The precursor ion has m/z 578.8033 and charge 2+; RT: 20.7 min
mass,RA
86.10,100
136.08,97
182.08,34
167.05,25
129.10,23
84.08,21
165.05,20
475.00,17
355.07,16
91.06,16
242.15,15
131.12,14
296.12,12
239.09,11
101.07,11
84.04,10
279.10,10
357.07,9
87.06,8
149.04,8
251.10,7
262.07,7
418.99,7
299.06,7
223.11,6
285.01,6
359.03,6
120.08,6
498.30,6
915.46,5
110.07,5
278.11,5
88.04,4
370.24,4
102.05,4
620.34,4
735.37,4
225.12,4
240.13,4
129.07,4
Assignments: 182.08 is y1 +Y | 296.12 is y2 +N | 915.46 is y7 | 242.15 is b2 +IQ | 370.24 is b3 +K | 498.30 is b4 +Q | 278.11 is y2-H2O | 279.10 is y2-NH3 | 225.12 is b2-NH3 | 223.11 is internal SY-CO | 251.10 is internal SY | 84.04 is Imm-Q-NH3 | 84.08 is Imm-K-NH3 | 86.10 is Imm-L/I | 87.06 is Imm-N | 101.07 is Imm-Q | 136.08 is Imm-Y
Candidate sequences: {"IQKQISYNY": "near certain"}
PTMs: none
Chemical formula: C53H81N13O16
Explained intensity: 61%
Bonds covered: 5 of 8
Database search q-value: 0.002
From protein: SERPINE1 mRNA-binding protein 1 (SERBP1, Q8NC51)
Location: 238-246
Observed mass: 1155.592 Da

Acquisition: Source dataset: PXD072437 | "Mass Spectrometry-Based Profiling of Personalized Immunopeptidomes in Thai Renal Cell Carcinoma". The biological material was derived from Homo sapiens. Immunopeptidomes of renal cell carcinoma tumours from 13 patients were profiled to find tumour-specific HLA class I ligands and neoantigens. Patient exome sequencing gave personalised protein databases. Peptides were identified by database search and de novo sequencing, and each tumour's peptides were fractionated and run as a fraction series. Recorded for this sample: material: kidney tumour tissue; clinical group: renal cell carcinoma; extract: HLA class I immunopeptides (W6/32 immunoprecipitation); fraction: 11. Take into account that no protease digestion was applied to these peptides. Data were collected on Q Exactive HF.